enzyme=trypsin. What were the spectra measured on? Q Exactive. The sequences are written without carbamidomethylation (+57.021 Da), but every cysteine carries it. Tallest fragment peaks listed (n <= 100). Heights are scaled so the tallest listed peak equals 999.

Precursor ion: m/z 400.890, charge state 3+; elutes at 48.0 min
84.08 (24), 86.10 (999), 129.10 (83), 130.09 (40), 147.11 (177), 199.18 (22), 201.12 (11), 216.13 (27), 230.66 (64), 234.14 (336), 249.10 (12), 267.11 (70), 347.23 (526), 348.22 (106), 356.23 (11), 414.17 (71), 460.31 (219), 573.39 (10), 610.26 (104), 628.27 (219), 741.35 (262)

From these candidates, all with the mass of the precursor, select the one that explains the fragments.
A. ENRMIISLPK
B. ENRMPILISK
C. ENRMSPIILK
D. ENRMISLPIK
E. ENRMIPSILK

B fits best. Ion matches (b and y): 1 for A, 6 for B, 1 for C, 1 for D and 4 for E.

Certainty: 90%
Fragment ions: 147.11 y1 +K, 234.14 y2 +S, 347.23 y3 +I, 460.31 y4 +L, 230.66 y4^2+, 573.39 y5 +I, 129.10 y1-18, 130.09 y1-17, 216.13 y2-18, 201.12 IS internal, 84.08 Imm-K-17, 86.10 Imm-L/I